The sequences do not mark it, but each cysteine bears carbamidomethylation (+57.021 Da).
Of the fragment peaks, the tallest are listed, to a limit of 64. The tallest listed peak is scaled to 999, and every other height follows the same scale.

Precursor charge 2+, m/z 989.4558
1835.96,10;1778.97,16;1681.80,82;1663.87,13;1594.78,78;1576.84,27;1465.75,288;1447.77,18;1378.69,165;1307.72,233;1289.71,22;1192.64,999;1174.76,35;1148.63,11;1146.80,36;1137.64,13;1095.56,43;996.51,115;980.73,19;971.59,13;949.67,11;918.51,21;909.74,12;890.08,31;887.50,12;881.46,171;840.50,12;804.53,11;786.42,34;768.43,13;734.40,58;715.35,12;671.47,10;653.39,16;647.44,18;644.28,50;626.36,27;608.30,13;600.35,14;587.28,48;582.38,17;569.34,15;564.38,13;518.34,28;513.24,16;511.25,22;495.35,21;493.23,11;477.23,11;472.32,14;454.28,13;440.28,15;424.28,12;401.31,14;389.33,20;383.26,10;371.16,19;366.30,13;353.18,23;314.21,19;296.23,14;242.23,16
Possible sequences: {"AAGPSESADPVDFSEETLR": 0.99}
Modified residues: none
Formula: C83H128N22O34
Share of listed intensity explained: 78%
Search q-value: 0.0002
Observed mass: 1976.897 Da
Annotation:
y10: 1192.64
y13: 1465.75
y11: 1307.72
y7: 881.46
y12: 1378.69
y8: 996.51
y15: 1681.80
y14: 1594.78
y6: 734.40
y9: 1095.56
y10-H2O: 1174.76
b9: 786.42
y16++: 890.08
y4: 518.34
y14-H2O: 1576.84
y11-H2O: 1289.71
b6-H2O: 495.35
y17++: 918.51
y3: 389.33

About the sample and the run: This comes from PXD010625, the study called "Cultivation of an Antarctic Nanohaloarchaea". Digestion enzyme: trypsin. MS/MS acquired on Orbitrap Fusion Lumos. The fragment scans are low resolution (about ±0.5 m/z).